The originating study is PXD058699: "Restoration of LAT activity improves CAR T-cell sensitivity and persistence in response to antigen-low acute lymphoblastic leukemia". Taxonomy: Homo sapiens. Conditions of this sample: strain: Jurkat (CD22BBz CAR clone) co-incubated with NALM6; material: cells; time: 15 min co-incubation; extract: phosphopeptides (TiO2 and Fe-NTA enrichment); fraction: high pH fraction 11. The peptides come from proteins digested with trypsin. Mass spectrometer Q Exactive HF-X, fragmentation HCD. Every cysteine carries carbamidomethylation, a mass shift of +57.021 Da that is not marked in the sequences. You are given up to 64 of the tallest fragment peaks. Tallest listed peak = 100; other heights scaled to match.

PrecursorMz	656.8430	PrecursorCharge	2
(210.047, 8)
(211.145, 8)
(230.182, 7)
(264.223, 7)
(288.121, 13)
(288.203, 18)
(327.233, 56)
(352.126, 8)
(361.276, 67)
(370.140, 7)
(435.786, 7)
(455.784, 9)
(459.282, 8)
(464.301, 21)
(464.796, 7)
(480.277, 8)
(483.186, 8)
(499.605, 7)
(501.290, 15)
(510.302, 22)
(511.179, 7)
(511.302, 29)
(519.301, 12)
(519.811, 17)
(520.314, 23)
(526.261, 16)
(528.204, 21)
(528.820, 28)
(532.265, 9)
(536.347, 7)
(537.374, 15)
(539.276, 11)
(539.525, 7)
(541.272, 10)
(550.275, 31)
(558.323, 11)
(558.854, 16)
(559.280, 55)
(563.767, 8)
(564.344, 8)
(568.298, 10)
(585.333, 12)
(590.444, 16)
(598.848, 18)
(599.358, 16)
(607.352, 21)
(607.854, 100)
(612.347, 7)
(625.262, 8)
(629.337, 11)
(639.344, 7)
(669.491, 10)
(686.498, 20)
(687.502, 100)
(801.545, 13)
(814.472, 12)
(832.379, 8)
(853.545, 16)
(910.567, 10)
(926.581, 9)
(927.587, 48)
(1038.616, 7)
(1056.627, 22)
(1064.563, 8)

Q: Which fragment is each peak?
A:
y2: 264.223
y3: 361.276
y5: 590.444
y6: 687.502
y7: 801.545
b3: 288.121
y8-H3PO4^2+: 435.786
y9-H3PO4: 927.587
y9-H3PO4^2+: 464.301
y10-H3PO4: 1056.627
y10-H3PO4^2+: 528.820
b6-H3PO4: 528.204
b7-H3PO4: 625.262
b11-H3PO4: 1064.563
precursor-H3PO4^2+: 607.854
internal-PL: 211.145
internal-PK(+4): 230.182
internal-PPK(+4): 327.233
internal-PPK(+4)PL: 537.374

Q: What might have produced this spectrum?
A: SAEGS(ph)NPPK(+4)PLK(+4) - 99%

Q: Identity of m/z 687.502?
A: The peak at m/z 687.502 comes from y6, that is, the last 6 residues (PPKPLK), charge 1+.

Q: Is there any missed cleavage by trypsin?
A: None were missed.